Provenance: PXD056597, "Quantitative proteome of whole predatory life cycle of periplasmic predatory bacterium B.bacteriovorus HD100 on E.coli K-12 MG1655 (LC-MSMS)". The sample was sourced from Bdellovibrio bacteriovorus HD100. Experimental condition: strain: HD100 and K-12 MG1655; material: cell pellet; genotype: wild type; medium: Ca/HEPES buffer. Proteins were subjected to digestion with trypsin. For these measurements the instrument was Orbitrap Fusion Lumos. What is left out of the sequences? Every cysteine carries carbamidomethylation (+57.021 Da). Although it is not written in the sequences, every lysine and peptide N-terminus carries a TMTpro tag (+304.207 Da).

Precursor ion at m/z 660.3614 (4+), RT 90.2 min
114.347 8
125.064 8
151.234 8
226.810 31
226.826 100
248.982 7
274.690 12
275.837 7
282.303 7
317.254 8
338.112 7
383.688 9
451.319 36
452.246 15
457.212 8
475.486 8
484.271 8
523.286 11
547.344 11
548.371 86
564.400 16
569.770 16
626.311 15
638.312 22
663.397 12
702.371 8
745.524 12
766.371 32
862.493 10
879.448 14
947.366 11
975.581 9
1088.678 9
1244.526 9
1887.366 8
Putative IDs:
- M[Oxidation]ADQISDGILDAILAQDPK 0.99
Modifications: oxidation on M1; Chemical formula: C102[13C]14H194N24[15N]4O38S; Precursor error: -0.6 ppm; Share of listed intensity explained: 45%; Bonds covered: 10 of 18; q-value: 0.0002; Species: Bdellovibrio bacteriovorus; Order not shown by the fragments: S6-I13, A15-Q16
Peak assignments: 548.371 = y2 | 451.319 = y1 | 766.371 = b4 | 638.312 = b3 | 452.246 = b1 | 879.448 = b5 | 274.690 = y2²⁺ | 663.397 = y3 | 523.286 = b2 | 862.493 = y5 | 975.581 = y6 | 702.371 = b4-CH4SO